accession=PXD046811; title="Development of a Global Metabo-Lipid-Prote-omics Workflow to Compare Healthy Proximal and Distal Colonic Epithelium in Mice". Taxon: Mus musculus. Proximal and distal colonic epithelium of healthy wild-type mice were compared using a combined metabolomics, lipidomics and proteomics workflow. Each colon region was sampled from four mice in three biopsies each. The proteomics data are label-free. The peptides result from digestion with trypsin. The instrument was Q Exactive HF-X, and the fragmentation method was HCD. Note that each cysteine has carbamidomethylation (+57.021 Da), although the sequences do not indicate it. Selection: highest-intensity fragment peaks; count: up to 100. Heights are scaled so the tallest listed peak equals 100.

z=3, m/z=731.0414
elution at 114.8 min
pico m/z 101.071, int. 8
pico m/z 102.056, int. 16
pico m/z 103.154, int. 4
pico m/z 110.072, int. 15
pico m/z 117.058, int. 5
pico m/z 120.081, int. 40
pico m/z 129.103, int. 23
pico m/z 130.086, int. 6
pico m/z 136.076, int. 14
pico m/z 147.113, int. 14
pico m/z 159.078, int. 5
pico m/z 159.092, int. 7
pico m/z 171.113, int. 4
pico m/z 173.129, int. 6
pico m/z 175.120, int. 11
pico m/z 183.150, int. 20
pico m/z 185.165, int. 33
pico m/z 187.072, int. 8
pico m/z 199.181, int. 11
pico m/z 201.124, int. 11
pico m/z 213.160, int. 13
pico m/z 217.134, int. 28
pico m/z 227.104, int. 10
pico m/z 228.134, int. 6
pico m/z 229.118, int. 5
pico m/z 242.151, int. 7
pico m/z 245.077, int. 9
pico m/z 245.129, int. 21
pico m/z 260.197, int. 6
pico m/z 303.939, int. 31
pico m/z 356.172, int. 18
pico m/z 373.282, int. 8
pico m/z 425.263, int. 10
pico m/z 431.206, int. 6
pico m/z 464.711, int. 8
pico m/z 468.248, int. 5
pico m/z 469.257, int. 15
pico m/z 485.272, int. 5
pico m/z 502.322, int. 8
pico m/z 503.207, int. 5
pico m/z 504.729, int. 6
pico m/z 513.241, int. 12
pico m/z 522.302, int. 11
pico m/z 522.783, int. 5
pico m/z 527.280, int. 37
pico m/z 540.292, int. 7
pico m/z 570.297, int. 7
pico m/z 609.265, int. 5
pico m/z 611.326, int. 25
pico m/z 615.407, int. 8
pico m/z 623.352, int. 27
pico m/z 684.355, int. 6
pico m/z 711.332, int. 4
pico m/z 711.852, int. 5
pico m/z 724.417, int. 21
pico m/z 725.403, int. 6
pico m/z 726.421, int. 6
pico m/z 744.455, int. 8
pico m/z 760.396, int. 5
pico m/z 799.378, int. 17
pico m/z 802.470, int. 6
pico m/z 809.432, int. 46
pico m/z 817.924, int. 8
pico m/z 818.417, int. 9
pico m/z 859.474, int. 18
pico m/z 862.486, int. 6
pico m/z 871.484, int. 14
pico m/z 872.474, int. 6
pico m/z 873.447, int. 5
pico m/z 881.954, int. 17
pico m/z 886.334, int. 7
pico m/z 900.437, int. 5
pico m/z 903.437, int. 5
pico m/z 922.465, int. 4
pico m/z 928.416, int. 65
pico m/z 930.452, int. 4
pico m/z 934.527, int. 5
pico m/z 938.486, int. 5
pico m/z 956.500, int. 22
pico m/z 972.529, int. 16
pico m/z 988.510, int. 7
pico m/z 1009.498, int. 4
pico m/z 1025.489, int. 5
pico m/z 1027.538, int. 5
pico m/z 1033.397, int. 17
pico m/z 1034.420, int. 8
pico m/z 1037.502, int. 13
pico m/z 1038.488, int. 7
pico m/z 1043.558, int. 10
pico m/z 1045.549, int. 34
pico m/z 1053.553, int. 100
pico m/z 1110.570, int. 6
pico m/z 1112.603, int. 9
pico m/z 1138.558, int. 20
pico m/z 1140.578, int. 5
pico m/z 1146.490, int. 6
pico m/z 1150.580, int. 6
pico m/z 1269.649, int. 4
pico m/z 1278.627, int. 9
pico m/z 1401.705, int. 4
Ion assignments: 102.06: Imm-E, 110.07: Imm-H, 120.08: Imm-F, 159.09: Imm-W, 173.13: internal-LS-CO, 175.12: y1, 201.12: internal-LS, 227.10: internal-EP, 245.08: internal-DE, 245.13: y2-NH3, 356.17: b3, 431.21: internal-PFW, 464.71: b8^2, 469.26: b4, 504.73: b9-NH3^2, 513.24: b9^2, 522.30: y4, 527.28: y8^2, 570.30: b5, 623.35: y5, 684.36: b6, 799.38: b7, 809.43: y6, 900.44: b15-NH3^2, 928.42: b8, 938.49: y7-H2O, 956.50: y7, 1053.55: y8, 1138.56: b10
Candidate: AFHITNDEPIPFWTFLSR (near certain)
PTMs: none
Error: +5.7 ppm
Explained intensity: 46%
Cleavages seen: 13 of 17
Source protein: Sterol-4-alpha-carboxylate 3-dehydrogenase, decarboxylating (Nsdhl, Q9R1J0)
Taxon: Mus musculus
Stretches of unproven order: A1-H3, F15-S17